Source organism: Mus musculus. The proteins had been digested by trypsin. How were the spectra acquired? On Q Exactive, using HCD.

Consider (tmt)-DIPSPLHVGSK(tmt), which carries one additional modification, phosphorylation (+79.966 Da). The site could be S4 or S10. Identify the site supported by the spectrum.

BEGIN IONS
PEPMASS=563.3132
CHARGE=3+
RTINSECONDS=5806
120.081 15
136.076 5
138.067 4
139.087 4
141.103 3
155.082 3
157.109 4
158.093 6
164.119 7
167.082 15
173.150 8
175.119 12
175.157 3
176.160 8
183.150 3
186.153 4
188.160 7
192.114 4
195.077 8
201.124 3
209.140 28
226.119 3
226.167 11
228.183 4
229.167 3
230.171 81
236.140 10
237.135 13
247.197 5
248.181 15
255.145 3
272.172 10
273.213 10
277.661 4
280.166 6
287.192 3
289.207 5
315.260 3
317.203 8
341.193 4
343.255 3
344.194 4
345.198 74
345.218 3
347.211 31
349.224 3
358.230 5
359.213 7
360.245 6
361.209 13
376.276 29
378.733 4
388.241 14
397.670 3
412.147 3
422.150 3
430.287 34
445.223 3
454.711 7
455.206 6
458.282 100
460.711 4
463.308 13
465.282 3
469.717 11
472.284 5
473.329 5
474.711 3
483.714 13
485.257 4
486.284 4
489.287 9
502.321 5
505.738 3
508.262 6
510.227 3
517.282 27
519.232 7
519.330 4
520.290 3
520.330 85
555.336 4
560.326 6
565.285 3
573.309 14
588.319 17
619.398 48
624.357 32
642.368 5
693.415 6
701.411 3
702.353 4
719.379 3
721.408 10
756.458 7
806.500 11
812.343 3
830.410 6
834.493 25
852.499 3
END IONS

Looking at y2 at 463.308, y3 at 520.330 and y4 at 619.398, the match is with S4, not with S10. The position is S4, as in (tmt)-DIPS(ph)PLHVGSK(tmt).

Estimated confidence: 99%
Fragment annotation:
376.28 → y1
463.31 → y2
520.33 → y3
619.40 → y4
756.46 → y5
378.73 → y5++
345.20 → b1
458.28 → b2
555.34 → b3
502.32 → y3-H2O
624.36 → b4-H3PO4
721.41 → b5-H3PO4
834.49 → b6-H3PO4
486.28 → b7-H3PO4++
317.20 → a1
430.29 → a2
209.14 → HV-CO internal
237.14 → HV internal
230.17 → whole tag